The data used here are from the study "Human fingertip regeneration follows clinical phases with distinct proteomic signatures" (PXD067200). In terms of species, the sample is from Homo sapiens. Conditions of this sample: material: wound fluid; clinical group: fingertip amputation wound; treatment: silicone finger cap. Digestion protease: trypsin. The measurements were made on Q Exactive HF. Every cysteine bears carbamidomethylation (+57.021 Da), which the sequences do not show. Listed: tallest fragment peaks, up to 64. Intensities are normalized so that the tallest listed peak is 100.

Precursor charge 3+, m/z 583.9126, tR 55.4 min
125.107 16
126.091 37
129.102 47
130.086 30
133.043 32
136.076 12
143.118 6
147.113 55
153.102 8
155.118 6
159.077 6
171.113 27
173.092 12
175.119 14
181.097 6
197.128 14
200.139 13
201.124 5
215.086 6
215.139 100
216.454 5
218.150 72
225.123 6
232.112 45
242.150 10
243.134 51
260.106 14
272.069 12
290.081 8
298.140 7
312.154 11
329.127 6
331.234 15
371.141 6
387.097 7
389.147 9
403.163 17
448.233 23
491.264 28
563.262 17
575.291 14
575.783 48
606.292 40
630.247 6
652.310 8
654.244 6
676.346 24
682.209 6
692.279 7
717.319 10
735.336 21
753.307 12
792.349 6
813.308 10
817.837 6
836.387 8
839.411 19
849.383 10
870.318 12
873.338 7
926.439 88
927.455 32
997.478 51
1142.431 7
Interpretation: IECVSAETTEDCIAK, carrying an aluminium ion in place of three protons (+23.958 Da) at an undetermined site - 90%
Source protein: Serotransferrin (TF, P02787)
Position in protein: 385-399
Precursor neutral mass: 1748.716 Da
Fragment assignments: 129.102: y1-H2O | 130.086: y1-NH3 | 133.043: C(cam) immonium | 147.113: y1 | 200.139: y2-H2O | 201.124: y2-NH3 | 215.139: a2 | 218.150: y2 | 225.123: b2-H2O | 243.134: b2 | 331.234: y3 | 371.141: int. ECV-H2O | 389.147: int. ECV | 403.163: b3 | 491.264: y4 | 606.292: y5 | 717.319: y6-H2O | 735.336: y6 | 813.308: b7 | 836.387: y7